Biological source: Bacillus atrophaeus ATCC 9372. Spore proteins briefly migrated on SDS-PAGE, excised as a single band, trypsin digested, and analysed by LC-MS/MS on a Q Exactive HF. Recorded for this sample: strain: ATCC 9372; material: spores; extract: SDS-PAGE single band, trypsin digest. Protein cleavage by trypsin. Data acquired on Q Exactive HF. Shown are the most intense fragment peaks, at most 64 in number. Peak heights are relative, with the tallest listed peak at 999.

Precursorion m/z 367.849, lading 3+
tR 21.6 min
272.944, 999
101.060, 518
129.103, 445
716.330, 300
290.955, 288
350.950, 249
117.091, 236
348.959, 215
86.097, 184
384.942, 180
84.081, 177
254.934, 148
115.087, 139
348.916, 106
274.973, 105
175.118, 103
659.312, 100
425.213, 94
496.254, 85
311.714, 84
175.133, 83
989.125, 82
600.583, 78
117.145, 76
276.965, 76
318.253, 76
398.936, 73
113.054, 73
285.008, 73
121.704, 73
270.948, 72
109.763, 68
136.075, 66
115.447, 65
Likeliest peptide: AADKGYASYR
How sure: near certain, 99%
PTMs: none
Elemental formula: C48H72N14O16
Calculated mass: 1100.5251 Da
Explained intensity: 18%
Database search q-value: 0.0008
Organism: Bacillus atrophaeus
Neutral mass: 1100.525 Da
Stretches of unproven order: A1-K4, S8-Y9
Assignments:
y1: 175.118
y3: 425.213
y4: 496.254
y5: 659.312
y6: 716.330
a2: 115.087
immonium K-NH3: 84.081
immonium Y: 136.075